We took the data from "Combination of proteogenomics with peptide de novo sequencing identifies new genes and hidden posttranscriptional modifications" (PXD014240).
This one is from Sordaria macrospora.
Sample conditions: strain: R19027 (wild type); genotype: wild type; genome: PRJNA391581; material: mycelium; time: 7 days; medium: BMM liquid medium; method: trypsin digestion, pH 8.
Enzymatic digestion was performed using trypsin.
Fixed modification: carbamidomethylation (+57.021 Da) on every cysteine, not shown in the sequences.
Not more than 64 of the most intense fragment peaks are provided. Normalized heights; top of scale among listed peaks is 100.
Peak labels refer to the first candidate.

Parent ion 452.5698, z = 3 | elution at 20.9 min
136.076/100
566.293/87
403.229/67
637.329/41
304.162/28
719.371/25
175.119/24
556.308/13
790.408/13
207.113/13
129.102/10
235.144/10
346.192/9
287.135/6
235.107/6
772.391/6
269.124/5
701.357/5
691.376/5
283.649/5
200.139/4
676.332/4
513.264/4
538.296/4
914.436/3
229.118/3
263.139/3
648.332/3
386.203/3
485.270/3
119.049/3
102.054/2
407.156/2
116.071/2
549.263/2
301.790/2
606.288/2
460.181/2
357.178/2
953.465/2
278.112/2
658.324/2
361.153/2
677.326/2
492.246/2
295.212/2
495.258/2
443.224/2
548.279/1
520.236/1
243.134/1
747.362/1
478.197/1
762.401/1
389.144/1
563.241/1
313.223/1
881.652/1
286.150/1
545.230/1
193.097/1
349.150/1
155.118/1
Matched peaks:
  175.119 y1+ +R
  304.162 y2+ +E
  403.229 y3+ +V
  566.293 y4+ +Y
  283.649 y4++
  637.329 y5+ +A
  914.436 y8+ +GGY
  200.139 b2+ +AK
  313.223 b3+ +I
  556.308 b6+ +EGG
  719.371 b7+ +Y
  790.408 b8+ +A
  953.465 b9+ +Y
  286.150 y2-H2O+
  287.135 y2-NH3+
  386.203 y3-NH3+
  548.279 y4-H2O+
  549.263 y4-NH3+
  295.212 b3-H2O+
  538.296 b6-H2O+
  701.357 b7-H2O+
  772.391 b8-H2O+
  691.376 a7+
  207.113 int(YA-CO)
  229.118 int(VE)
  235.107 int(YA)
  235.144 int(YV-CO)
  243.134 int(IE)
  263.139 int(YV)
  278.112 int(GGY)
  349.150 int(GGYA)
  357.178 int(IEGG)
  407.156 int(EGGY)
  102.054 immonium E
  136.076 immonium Y
Rank 1: AKIEGGYAYVER
Match confidence: 98%
PTMs: none
Explained intensity: 88%
Cleavages seen: 9 of 11
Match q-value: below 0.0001
Observed mass: 1354.688 Da